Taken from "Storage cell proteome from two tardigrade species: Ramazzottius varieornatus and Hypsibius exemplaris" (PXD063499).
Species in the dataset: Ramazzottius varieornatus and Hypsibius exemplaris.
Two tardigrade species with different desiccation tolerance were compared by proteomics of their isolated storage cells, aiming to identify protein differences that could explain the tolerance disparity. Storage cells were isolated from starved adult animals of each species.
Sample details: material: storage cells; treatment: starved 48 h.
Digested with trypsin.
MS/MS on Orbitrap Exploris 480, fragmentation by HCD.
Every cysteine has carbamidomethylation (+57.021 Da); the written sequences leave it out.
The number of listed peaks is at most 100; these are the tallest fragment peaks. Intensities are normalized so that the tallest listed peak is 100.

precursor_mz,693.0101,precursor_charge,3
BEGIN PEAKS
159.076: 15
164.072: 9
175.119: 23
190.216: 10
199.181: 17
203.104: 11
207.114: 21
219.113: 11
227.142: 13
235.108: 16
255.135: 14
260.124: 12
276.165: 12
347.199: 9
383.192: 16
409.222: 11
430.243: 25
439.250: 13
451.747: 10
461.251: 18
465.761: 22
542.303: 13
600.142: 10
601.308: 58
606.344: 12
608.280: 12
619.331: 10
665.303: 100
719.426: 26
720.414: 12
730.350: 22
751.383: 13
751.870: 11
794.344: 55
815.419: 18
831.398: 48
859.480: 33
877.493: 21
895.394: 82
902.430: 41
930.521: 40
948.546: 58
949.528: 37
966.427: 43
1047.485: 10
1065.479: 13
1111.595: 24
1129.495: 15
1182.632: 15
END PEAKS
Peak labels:
* 175.119 = y1 +R
* 276.165 = y2 +T
* 347.199 = y3 +A
* 461.251 = y4 +N
* 608.280 = y5 +M[Oxidation]
* 665.303 = y6 +G
* 794.344 = y7 +E
* 895.394 = y8 +T
* 966.427 = y9 +A
* 1129.495 = y10 +Y
* 606.344 = b5
* 719.426 = b6 +L
* 877.493 = b8 +GT
* 439.250 = b8^2
* 1111.595 = b10 +AY
* 1182.632 = b11 +A
* 601.308 = y6-CH4SO
* 730.350 = y7-CH4SO
* 831.398 = y8-CH4SO
* 902.430 = y9-CH4SO
* 859.480 = b8-H2O
* 430.243 = b8-H2O^2
* 930.521 = b9-H2O
* 465.761 = b9-H2O^2
* 199.181 = a2
* 159.076 = GT internal
* 207.114 = AY-CO internal
* 235.108 = AY internal
First choice: IIQHNLGTAYATEGM[Oxidation]NATR
Match confidence: secure, 99%
Other possibilities: none in contention
Mods: oxidation on M15; Explained intensity: 72%; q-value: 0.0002; Taxon: Ramazzottius varieornatus; Order taken from the database: I1-N5, G7-T8